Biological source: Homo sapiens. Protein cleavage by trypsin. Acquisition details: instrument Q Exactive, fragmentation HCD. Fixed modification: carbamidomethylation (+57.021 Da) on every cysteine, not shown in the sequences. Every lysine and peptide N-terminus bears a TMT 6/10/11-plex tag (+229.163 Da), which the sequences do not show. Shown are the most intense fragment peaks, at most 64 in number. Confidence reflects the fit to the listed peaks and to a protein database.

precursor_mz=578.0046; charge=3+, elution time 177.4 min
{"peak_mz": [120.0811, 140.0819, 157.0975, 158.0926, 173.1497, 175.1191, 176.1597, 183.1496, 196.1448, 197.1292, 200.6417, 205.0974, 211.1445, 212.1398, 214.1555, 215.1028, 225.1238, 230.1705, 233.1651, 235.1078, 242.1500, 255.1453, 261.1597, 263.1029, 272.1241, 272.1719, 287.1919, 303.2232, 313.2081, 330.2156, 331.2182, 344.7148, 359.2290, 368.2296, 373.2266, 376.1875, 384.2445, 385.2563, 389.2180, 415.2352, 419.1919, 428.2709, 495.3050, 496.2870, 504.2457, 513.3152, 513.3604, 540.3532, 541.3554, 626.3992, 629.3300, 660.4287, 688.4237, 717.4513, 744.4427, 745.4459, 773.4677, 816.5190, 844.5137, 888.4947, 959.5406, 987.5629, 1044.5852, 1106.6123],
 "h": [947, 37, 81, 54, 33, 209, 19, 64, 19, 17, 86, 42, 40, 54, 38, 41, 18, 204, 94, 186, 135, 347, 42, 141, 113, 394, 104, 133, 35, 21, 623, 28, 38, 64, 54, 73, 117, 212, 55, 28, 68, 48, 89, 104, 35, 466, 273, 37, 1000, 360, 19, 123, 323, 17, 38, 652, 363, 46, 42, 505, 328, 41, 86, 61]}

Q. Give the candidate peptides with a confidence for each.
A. TPLFGVDFLQLPR [99%]

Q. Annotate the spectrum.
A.
| m/z | ion |
|---|---|
| 120.0811 | F immonium |
| 157.0975 | int. GV |
| 158.0926 | y1-17 |
| 175.1191 | y1 |
| 183.1496 | int. PL-28 |
| 205.0974 | int. FG |
| 211.1445 | int. PL |
| 214.1555 | int. LQ-28 |
| 215.1028 | int. VD |
| 230.1705 | cleaved tag |
| 233.1651 | int. LF-28 |
| 235.1078 | int. DF-28 |
| 242.1500 | int. LQ |
| 255.1453 | y2-17 |
| 261.1597 | int. LF |
| 263.1029 | int. DF |
| 272.1241 | int. GVD |
| 272.1719 | y2 |
| 303.2232 | a1 |
| 331.2182 | b1 |
| 368.2296 | y3-17 |
| 376.1875 | int. DFL |
| 385.2563 | y3 |
| 389.2180 | int. FLQ |
| 415.2352 | int. PLFG |
| 419.1919 | int. FGVD |
| 428.2709 | b2 |
| 495.3050 | y4-18 |
| 496.2870 | y4-17 |
| 504.2457 | int. DFLQ |
| 513.3152 | y4 |
| 513.3604 | a3 |
| 541.3554 | b3 |
| 626.3992 | y5 |
| 629.3300 | int. PLFGVD |
| 660.4287 | a4 |
| 688.4237 | b4 |
| 717.4513 | a5 |
| 745.4459 | b5 |
| 773.4677 | y6 |
| 816.5190 | a6 |
| 844.5137 | b6 |
| 888.4947 | y7 |
| 959.5406 | b7 |
| 987.5629 | y8 |
| 1044.5852 | y9 |
| 1106.6123 | b8 |

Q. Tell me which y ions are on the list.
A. y1, y2, y3, y4, y5, y6, y7, y8 and y9.

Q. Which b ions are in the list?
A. b1, b2, b3, b4, b5, b6, b7 and b8.

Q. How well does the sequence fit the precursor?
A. With a calculated m/z of 578.0047, the error comes to -0.2 ppm.

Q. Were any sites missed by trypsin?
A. No, none.